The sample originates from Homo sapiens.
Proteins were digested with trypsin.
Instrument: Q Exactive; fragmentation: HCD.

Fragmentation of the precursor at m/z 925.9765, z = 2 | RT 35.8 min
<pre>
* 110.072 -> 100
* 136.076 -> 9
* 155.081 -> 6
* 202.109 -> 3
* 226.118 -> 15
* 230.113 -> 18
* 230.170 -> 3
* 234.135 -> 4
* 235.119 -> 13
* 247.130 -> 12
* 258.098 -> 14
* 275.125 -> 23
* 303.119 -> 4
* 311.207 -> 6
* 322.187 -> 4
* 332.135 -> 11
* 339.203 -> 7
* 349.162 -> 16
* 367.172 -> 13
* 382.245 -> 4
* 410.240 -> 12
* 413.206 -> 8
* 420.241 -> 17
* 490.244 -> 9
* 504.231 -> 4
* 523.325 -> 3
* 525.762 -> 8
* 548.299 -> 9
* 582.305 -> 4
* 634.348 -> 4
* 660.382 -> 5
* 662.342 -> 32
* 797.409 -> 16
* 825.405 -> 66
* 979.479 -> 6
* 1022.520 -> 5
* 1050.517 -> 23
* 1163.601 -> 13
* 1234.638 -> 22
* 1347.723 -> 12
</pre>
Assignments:
m/z 230.113: y(2)+ +PN
m/z 367.172: y(3)+ +H
m/z 504.231: y(4)+ +H
m/z 420.241: b(1)+ +[TMTpro]-D
m/z 548.299: b(2)+ +Q
m/z 662.342: b(3)+ +N
m/z 825.405: b(4)+ +Y
m/z 979.479: b(6)+ +PG
m/z 1050.517: b(7)+ +A
m/z 1163.601: b(8)+ +I
m/z 1234.638: b(9)+ +A
m/z 1347.723: b(10)+ +I
m/z 349.162: y(3)-H2O+
m/z 634.348: a(3)+
m/z 797.409: a(4)+
m/z 1022.520: a(7)+
m/z 155.081: int PG
m/z 226.118: int PGA
m/z 235.119: int HP
m/z 247.130: int HH-CO
m/z 275.125: int HH
m/z 322.187: int AIH
m/z 339.203: int PGAI
m/z 410.240: int PGAIA
m/z 523.325: int PGAIAI
m/z 110.072: imm(H)
m/z 136.076: imm(Y)
Putative IDs:
1) [TMTpro]-DQNYPGAIAIHHPN - firm
PTMs: a TMTpro tag on the N-terminus | Formula: C76[13C]7H124N22[15N]2O24 | Mass error: -0.6 ppm | Backbone bonds with an ion: 11 of 13 | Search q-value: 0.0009 | Protein match: Protease 1 (P15636) | Protein positions: 343-356 | Species: Achromobacter lyticus | Specificity: one end was not made by the enzyme | Order taken from the database: P5-G6, P13-N14